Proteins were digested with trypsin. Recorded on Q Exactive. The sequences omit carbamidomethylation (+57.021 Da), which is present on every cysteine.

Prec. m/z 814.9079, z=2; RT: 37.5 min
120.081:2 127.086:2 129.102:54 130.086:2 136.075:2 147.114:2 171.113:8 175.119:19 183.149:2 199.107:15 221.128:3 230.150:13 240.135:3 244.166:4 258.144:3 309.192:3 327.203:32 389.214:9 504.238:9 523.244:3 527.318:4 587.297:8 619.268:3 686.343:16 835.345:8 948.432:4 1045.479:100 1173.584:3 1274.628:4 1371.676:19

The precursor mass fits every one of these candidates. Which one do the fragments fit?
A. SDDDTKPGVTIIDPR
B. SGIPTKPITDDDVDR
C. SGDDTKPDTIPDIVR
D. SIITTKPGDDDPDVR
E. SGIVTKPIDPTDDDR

B, sequence SGIPTKPITDDDVDR.

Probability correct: 0.99
Labelled peaks:
GI internal 171.113
y1 175.119
PT internal 199.107
a3 230.150
b3-18 240.135
b3 258.144
PTK-18 internal 309.192
PTK internal 327.203
y3 389.214
y4 504.238
y9^2 523.244
y10^2 587.297
y5 619.268
y12^2 686.343
y7 835.345
y8 948.432
y9 1045.479
y10 1173.584
y11 1274.628
y12 1371.676